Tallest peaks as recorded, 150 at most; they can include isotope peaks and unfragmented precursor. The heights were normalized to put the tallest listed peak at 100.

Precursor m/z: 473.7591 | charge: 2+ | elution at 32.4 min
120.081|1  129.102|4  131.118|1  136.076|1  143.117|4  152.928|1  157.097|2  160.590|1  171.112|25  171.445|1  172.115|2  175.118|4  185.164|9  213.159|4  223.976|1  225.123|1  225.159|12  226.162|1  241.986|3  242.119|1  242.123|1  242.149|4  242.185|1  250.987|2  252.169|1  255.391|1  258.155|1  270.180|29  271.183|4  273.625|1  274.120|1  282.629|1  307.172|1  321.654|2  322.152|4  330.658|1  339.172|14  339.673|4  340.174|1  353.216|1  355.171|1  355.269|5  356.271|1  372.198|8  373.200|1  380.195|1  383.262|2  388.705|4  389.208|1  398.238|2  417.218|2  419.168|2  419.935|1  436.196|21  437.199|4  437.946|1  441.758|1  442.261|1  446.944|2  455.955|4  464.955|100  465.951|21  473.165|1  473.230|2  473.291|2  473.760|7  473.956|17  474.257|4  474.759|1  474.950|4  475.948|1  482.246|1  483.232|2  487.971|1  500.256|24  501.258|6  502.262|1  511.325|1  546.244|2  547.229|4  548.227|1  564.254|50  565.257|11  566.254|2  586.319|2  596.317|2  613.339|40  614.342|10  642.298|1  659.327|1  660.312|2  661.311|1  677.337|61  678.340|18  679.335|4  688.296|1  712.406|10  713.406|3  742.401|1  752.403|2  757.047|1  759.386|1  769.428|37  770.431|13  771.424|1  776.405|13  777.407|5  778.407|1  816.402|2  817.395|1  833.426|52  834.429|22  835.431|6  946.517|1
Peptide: IGVLQNM(+15.99)R - confident
Modifications: oxidation on M7; Elemental formula: C39H71N13O12S; Monoisotopic mass: 945.5066 Da; Precursor mass error: -3.1 ppm; Backbone bonds with an ion: 7 of 7; Protein match: Tryptophan 2,3-dioxygenase (TDO2, P48775); Residues: 165-172; Residues the ladder does not order: none
Peaks accounted for: 129.102 internal GV-CO | 143.117 a2 | 157.097 internal GV | 171.112 b2 | 172.115 b2 13C | 175.118 y1 | 185.164 internal VL-CO | 213.159 internal VL | 242.149 internal LQ | 242.185 a3 | 252.169 b3-H2O | 258.155 y2-CH4SO | 270.180 b3 | 271.183 b3 13C | 274.120 y4-NH3^2 | 282.629 y4^2 | 307.172 y5-CH4SO^2 | 322.152 y2 | 330.658 y5-NH3^2 | 339.172 y5^2 | 339.673 y5^2 13C | 340.174 y5^2 13C2 | 355.269 a4 | 356.271 a4 13C | 372.198 y3-CH4SO | 373.200 y3-CH4SO 13C | 380.195 y6-NH3^2 | 383.262 b4 | 388.705 y6^2 | 389.208 y6^2 13C | 398.238 internal GVLQ | 417.218 y7^2 | 419.168 y3-NH3 | 436.196 y3 | 437.199 y3 13C | 441.758 p-CH4SO^2 | 442.261 p-CH4SO^2 13C | 473.760 p^2 | 474.257 p^2 13C | 474.759 p^2 13C2 | 500.256 y4-CH4SO | 501.258 y4-CH4SO 13C | 502.262 y4-CH4SO 13C2 | 511.325 b5 | 546.244 y4-H2O | 547.229 y4-NH3 | 548.227 y4-NH3 13C | 564.254 y4 | 565.257 y4 13C | 613.339 y5-CH4SO | 614.342 y5-CH4SO 13C | 660.312 y5-NH3 | 661.311 y5-NH3 13C | 677.337 y5 | 678.340 y5 13C | 712.406 y6-CH4SO | 713.406 y6-CH4SO 13C | 759.386 y6-NH3 | 769.428 y7-CH4SO | 770.431 y7-CH4SO 13C | 776.405 y6 | 777.407 y6 13C | 778.407 y6 13C2 | 816.402 y7-NH3 | 833.426 y7 | 834.429 y7 13C | 835.431 y7 13C2 | 946.517 p

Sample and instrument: Source organism: Homo sapiens. The protease used was trypsin. Fragment ions were generated by HCD.